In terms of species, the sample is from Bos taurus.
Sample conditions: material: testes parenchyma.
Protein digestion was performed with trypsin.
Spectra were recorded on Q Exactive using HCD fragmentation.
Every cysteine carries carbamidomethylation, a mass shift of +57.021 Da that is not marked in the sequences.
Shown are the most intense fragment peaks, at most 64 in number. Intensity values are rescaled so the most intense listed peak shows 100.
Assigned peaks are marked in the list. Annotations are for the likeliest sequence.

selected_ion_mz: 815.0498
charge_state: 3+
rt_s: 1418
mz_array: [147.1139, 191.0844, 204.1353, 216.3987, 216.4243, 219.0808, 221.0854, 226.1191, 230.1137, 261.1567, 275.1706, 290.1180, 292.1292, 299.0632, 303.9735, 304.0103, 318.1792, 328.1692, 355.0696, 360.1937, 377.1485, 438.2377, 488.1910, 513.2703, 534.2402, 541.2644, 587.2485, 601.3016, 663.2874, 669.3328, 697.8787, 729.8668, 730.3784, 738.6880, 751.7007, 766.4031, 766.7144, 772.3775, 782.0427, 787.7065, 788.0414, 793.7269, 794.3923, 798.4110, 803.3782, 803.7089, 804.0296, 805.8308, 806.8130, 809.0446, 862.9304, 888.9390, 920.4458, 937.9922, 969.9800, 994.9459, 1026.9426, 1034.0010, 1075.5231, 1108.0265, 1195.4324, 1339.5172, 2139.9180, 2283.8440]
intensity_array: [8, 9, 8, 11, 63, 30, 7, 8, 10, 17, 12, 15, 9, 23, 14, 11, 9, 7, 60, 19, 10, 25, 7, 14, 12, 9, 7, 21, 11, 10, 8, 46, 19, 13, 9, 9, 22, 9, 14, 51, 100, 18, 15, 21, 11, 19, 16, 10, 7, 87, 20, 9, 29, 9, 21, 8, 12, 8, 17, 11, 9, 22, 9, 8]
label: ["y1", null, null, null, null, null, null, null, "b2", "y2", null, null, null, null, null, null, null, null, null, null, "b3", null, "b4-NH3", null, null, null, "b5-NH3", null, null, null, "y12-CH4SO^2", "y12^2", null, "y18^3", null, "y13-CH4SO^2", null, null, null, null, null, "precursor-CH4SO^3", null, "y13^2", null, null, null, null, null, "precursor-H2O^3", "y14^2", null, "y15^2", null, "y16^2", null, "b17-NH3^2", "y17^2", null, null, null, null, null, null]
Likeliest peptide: QTM(+15.99)QVDEHPRPQTTM(+15.99)EQLNK (fairly confident)
Mods: oxidation on M3 and oxidation on M15
Elemental formula: C99H163N31O37S2
Calculated monoisotopic mass: 2442.1268 Da
Error: +0.3 ppm
Share of listed intensity explained: 30%
Bond coverage: 9 of 19
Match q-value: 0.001
Organism: Bos taurus
Observed mass: 2442.128 Da